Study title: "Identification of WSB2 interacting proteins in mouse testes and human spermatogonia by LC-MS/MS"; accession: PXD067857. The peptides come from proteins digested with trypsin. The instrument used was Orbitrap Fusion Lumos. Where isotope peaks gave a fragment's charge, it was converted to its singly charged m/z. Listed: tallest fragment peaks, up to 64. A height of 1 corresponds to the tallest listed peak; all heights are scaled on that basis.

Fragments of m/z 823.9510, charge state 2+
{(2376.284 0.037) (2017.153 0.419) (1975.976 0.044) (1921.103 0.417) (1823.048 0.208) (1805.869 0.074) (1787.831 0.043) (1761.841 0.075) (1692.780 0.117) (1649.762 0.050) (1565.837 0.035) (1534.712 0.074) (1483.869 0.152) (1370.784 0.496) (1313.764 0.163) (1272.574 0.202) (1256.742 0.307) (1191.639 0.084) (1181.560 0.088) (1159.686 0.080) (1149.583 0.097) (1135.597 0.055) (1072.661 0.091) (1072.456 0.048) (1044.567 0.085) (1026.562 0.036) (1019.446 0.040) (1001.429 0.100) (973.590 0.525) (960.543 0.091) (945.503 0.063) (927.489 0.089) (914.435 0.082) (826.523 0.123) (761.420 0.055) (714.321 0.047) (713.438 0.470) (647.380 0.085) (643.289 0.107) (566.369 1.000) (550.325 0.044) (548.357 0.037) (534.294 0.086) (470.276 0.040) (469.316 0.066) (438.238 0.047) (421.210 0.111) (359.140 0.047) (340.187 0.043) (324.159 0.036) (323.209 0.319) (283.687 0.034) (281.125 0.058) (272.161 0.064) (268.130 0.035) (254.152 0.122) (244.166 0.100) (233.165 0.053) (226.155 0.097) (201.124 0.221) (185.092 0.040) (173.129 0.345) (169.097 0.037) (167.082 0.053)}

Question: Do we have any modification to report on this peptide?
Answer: Negative.

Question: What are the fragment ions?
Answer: {"244.166": "y2 +PK", "469.316": "y4 +PK", "566.369": "y5 +P", "713.438": "y6 +F", "826.523": "y7 +L", "973.590": "y8 +F", "1072.661": "y9 +V", "1159.686": "y10 +S", "1256.742": "y11 +P", "1313.764": "y12 +G", "1370.784": "y13 +G", "226.155": "y2-H2O", "323.209": "internal PPK", "470.276": "internal FPPK"}

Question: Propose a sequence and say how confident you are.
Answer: FEGGPSVFLFPPKPK
Conf.: confident